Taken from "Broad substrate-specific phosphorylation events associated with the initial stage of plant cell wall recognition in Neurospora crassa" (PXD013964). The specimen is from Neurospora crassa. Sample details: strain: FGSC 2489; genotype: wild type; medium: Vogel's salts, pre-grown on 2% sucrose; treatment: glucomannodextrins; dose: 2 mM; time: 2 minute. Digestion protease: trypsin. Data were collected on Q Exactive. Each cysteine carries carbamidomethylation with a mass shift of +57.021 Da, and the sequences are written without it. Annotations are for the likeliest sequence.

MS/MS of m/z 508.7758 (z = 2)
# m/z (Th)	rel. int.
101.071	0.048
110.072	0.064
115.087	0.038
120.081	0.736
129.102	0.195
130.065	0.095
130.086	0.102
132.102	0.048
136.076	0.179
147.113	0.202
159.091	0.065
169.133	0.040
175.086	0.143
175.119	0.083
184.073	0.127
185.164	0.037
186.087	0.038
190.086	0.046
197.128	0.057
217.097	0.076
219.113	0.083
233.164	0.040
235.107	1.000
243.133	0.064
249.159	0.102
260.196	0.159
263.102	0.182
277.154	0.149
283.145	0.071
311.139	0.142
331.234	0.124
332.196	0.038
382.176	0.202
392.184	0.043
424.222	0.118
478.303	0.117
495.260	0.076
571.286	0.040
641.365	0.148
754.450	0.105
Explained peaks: y1 +K at 147.11; y2 +L at 260.20; y3 +A at 331.23; y4 +F at 478.30; y5 +Y at 641.37; y6 +L at 754.45; b2 +DF at 263.10; y1-H2O at 129.10; y1-NH3 at 130.09; a2 at 235.11; int FA at 219.11; int LY-CO at 249.16; int LY at 277.15; int YF-CO at 283.15; int YF at 311.14; int FAL at 332.20; int YFA at 382.18; int FLY at 424.22; int LYFA at 495.26; imm. F at 120.08; imm. Y at 136.08
Likeliest peptide: DFLYFALK (high, 99%)
Mods: none; Elemental formula: C52H73N9O12; Precursor mass error: -0.8 ppm; Intensity explained: 78%; Bonds covered: 6 of 7; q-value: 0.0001; Source protein: Serine/threonine-protein kinase ste20 (stk-4, Q7RZD3); Position in protein: 900-907; Protein's organism: Neurospora crassa; Neutral mass: 1015.537 Da; Residues whose order the peaks leave open: D1-F2